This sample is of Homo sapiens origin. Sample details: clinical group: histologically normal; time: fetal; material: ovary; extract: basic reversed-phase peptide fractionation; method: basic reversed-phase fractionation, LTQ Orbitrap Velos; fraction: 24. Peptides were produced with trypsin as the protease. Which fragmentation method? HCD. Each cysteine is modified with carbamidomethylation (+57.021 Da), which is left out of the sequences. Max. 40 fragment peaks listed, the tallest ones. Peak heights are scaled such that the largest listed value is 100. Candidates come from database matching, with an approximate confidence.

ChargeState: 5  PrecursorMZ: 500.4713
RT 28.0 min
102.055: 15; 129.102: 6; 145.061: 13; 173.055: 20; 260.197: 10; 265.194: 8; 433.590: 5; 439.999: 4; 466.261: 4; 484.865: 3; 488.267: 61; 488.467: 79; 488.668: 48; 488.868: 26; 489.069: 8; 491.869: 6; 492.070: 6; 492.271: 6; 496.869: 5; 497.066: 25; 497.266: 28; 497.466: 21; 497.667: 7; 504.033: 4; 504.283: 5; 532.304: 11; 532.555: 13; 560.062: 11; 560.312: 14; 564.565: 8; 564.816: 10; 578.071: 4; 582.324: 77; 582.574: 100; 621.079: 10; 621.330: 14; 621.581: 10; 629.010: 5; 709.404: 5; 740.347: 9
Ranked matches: {"[Carbamyl]-EAELKEAEKELHEKFDLLKR": 0.45}
Measured neutral mass: 2497.320 Da
Peak assignments: Imm-E at 102.055; a1 at 145.061; b1 at 173.055; y4^2 at 265.194; y10^3 at 433.590; p-H2O^5 at 496.869; p-NH3^5 at 497.066; p-NH3^5+i at 497.266; p-NH3^5+2i at 497.466; p-NH3^5+3i at 497.667; y15^3 at 629.010; y17^3 at 709.404